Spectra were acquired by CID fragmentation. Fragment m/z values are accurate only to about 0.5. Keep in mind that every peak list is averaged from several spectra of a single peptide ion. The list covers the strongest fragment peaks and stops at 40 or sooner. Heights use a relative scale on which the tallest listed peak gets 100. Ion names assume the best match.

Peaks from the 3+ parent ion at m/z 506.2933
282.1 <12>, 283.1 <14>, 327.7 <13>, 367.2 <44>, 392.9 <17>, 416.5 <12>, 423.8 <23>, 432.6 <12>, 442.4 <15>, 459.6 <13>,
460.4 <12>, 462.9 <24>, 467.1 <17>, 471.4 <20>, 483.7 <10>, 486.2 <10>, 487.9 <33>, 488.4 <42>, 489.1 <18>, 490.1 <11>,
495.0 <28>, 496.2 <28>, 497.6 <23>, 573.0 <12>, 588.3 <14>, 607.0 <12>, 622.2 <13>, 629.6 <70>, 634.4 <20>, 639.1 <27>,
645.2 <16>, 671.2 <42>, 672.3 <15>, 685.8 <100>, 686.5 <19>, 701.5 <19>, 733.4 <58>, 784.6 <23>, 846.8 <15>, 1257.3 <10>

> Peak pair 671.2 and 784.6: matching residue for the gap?
A gap of 113.4 fits leucine or isoleucine (L/I), residue mass 113.1.

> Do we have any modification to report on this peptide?
Yes - oxidation on M9.

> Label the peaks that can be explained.
685.8 b12(2+) | 629.6 b11(2+) | 733.4 y6 | 367.2 y6(2+) | 671.2 b6 | 784.6 b7 | 423.8 y7(2+) | 471.4 b4 | 634.4 y5 | 392.9 b7(2+) | 645.2 y11(2+) | 846.8 y7 | 672.3 b6+i | 442.4 b8(2+) | 588.3 y10(2+) | 573.0 b10(2+)

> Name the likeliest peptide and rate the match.
1. VELESLLVM[+15.9949]NIIK, confident

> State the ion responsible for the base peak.
What appears at m/z 685.8 is b12(2+), namely the first 12 residues (VELESLLVMNII), charge 2+.

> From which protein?
Eukaryotic translation initiation factor 3 subunit H (eif3h, Q9UT48), residues 20 to 32.